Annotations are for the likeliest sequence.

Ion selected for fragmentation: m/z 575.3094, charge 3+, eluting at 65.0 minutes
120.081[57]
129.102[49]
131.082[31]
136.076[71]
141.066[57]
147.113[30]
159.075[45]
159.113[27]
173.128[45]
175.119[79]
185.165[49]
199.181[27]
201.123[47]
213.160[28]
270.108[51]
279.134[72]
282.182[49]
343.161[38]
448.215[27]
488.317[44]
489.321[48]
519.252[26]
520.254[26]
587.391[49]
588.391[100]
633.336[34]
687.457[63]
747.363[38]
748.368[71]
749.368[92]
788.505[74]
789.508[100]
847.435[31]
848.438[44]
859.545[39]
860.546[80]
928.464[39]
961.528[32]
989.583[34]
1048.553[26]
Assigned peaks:
y1	147.113
y8	928.464
y1-18	129.102
Leading candidate: AAVINDLVNMAAEHKK (0.60) / something unlisted (0.40)
Precursor neutral mass: 1722.906 Da

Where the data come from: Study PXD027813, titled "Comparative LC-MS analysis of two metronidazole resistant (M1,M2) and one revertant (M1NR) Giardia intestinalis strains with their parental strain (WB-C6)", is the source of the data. The sample analysed here came from Giardia lamblia ATCC 50803. The protein sample was treated with trypsin for digestion. Instrument: Q Exactive Plus, HCD.